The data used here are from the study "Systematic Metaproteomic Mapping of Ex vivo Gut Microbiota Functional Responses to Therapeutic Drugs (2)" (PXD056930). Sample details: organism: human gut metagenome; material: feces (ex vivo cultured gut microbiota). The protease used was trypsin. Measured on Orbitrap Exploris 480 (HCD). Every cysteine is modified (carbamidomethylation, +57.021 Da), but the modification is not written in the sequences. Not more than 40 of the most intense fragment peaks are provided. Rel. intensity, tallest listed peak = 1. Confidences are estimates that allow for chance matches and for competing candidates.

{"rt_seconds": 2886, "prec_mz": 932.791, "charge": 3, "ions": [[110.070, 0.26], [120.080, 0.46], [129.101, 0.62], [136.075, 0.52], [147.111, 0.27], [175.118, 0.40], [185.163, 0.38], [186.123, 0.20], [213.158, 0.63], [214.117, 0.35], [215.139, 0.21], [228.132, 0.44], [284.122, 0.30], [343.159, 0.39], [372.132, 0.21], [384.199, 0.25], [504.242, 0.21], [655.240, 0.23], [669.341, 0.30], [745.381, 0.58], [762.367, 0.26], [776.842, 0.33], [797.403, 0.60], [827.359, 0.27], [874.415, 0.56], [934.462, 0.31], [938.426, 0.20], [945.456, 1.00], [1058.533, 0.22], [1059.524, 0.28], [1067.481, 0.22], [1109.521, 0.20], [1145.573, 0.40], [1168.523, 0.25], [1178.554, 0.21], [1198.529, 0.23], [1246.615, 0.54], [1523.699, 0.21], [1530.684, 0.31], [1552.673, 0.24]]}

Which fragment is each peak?
y1 +R = 175.118, y4 +AEE = 504.242, y7 +GAL = 745.381, y8 +E = 874.415, y9 +A = 945.456, y10 +I = 1058.533, y11 +S = 1145.573, y12 +T = 1246.615, b3 +FVH = 384.199, b5 +WV = 669.341, b6 +Q = 797.403, b9 +PNC = 1168.523, VQ internal = 228.132, PAD internal = 284.122, PNC internal = 372.132, imm H = 110.070, imm F = 120.080

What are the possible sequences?
FVHWVQPNCPADVTSIAEGALAEER - 90%

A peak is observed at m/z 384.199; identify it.
m/z 384.199 = b3; the first 3 residues (FVH), charge 1+.

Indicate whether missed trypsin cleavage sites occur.
None were missed.

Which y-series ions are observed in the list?
y1, y4, y7, y8, y9, y10, y11 and y12.

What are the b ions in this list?
b3, b5, b6 and b9.